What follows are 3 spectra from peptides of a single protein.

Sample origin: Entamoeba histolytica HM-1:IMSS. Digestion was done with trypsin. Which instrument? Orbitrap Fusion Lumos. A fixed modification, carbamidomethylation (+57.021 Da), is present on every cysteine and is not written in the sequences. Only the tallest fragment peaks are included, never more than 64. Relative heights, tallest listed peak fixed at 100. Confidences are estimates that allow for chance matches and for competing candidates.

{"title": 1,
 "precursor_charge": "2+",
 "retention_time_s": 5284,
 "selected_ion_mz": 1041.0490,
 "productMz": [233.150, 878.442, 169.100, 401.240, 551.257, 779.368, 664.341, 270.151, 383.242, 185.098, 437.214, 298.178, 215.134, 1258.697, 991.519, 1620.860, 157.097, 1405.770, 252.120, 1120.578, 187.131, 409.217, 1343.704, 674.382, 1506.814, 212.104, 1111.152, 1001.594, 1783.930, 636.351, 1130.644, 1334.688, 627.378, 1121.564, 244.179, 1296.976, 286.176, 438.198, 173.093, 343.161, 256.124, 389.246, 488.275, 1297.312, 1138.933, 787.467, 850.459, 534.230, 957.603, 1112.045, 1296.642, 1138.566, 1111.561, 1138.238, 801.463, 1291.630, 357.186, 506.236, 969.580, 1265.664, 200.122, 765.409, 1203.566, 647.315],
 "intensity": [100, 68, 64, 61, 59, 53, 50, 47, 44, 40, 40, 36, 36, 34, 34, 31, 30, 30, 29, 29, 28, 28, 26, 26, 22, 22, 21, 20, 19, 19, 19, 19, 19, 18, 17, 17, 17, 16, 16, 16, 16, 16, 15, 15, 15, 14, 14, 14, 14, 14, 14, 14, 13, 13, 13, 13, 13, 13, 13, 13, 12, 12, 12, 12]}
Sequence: SPLYNTFQETLLGLDTIR [99%]
Interpreted peaks: 389.246 -> y(3), 674.382 -> y(6), 787.467 -> y(7), 1001.594 -> y(9), 1130.644 -> y(10), 1258.697 -> y(11), 1405.770 -> y(12), 1506.814 -> y(13), 1620.860 -> y(14), 1783.930 -> y(15), 298.178 -> b(3), 157.097 -> a(2)

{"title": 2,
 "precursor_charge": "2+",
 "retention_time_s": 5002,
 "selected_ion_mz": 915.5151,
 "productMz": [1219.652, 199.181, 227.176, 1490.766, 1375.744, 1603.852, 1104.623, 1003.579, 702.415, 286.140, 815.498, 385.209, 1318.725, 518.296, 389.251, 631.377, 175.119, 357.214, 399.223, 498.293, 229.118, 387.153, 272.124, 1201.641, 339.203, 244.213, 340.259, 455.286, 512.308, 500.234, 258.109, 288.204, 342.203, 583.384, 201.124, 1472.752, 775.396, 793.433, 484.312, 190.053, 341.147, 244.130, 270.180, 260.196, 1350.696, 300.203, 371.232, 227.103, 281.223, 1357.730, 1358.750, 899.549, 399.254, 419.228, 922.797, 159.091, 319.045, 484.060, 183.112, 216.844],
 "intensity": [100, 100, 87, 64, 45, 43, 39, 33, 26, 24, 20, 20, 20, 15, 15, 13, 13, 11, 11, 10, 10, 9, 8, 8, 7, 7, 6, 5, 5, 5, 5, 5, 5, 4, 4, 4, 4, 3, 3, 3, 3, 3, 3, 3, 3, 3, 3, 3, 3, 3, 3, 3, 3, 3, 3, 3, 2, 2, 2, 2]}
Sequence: IIIDGVDTSTLALETLR [99%]
Interpreted peaks: 175.119 -> y(1), 288.204 -> y(2), 389.251 -> y(3), 518.296 -> y(4), 631.377 -> y(5), 702.415 -> y(6), 815.498 -> y(7), 1003.579 -> y(9), 1104.623 -> y(10), 1219.652 -> y(11), 1318.725 -> y(12), 1375.744 -> y(13), 1490.766 -> y(14), 1603.852 -> y(15), 227.176 -> b(2), 340.259 -> b(3), 455.286 -> b(4), 512.308 -> b(5), 1201.641 -> y(11)-H2O, 1357.730 -> y(13)-H2O, 1472.752 -> y(14)-H2O, 793.433 -> y(15)-H2O(2+), 199.181 -> a(2), 484.312 -> a(5), 201.124 -> int. ID-CO, 229.118 -> int. ID, 272.124 -> int. DGV, 286.140 -> int. IDG, 342.203 -> int. IID, 385.209 -> int. IDGV, 387.153 -> int. DGVD, 399.223 -> int. IIDG

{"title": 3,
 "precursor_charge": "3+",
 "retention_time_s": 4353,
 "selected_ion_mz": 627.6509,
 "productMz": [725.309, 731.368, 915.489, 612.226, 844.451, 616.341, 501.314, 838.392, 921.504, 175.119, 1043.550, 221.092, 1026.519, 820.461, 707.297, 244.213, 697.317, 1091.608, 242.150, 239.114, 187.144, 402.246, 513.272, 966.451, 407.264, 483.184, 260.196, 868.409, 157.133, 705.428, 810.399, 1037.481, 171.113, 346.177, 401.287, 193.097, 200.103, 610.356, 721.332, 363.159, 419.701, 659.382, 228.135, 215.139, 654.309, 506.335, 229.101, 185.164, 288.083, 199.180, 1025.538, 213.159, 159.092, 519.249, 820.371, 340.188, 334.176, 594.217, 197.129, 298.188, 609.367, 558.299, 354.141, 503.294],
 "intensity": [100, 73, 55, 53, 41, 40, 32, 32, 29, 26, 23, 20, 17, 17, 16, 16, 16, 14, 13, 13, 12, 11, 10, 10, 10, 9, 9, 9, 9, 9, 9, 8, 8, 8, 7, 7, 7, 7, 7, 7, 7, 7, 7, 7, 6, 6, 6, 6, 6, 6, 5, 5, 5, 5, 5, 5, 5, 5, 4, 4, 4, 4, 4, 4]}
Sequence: HTDEELIQALDDVNIR [99%]
Interpreted peaks: 175.119 -> y(1), 402.246 -> y(3), 501.314 -> y(4), 616.341 -> y(5), 731.368 -> y(6), 844.451 -> y(7), 915.489 -> y(8), 1043.550 -> y(9), 239.114 -> b(2), 354.141 -> b(3), 483.184 -> b(4), 612.226 -> b(5), 725.309 -> b(6), 363.159 -> b(6)(2+), 838.392 -> b(7), 419.701 -> b(7)(2+), 966.451 -> b(8), 1037.481 -> b(9), 519.249 -> b(9)(2+), 1025.538 -> y(9)-H2O, 1026.519 -> y(9)-NH3, 513.272 -> y(9)-H2O(2+), 594.217 -> b(5)-H2O, 707.297 -> b(6)-H2O, 697.317 -> a(6), 810.399 -> a(7), 200.103 -> int. QA, 228.135 -> int. NI, 242.150 -> int. IQ

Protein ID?
Multidrug resistance protein, putative (EHI_100320, C4M0V2).